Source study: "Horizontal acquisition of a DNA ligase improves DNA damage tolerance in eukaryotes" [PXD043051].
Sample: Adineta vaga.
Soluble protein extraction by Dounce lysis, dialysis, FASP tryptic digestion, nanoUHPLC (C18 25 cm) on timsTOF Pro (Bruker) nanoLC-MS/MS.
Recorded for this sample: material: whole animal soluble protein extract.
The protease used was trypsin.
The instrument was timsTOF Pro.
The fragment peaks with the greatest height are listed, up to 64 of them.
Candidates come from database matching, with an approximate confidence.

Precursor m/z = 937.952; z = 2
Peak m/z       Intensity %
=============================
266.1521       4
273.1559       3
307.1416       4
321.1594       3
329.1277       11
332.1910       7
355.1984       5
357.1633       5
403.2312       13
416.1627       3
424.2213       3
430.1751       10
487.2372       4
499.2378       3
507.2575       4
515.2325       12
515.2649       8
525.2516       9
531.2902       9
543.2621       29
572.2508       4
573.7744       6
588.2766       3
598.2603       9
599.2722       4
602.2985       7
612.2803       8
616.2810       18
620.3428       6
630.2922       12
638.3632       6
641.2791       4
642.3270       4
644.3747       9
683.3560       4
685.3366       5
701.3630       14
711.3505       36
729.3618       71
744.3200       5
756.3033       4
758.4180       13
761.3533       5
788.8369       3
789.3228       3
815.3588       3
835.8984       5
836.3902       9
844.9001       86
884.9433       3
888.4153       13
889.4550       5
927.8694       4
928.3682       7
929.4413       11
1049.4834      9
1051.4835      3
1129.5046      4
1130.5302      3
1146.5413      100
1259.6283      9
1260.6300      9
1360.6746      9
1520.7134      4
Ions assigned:
266.1521,b3-H2O
329.1277,internal PAC[Carbamidomethyl]
332.1910,y3
355.1984,b4
416.1627,internal SPAC[Carbamidomethyl]
430.1751,internal PAC[Carbamidomethyl]T
487.2372,a5
515.2325,b5
525.2516,y9 2+
543.2621,internal PAC[Carbamidomethyl]TL
573.7744,y10 2+
598.2603,b6-H2O
616.2810,b6
701.3630,a7
711.3505,b7-H2O
729.3618,b7
835.8984,y15-H2O 2+
836.3902,y15-NH3 2+
844.9001,y15 2+
888.4153,y16 2+
929.4413,prec-NH3 2+
1049.4834,y9
1129.5046,y10-NH3
1146.5413,y10
1259.6283,y11
1260.6300,y11 iso1
1360.6746,y12
1520.7134,y13
Leading candidate: VSPAC[Carbamidomethyl]TLPC[Propionamide]MNLQGGQK
Estimated probability: 60%
Observed mass: 1873.889 Da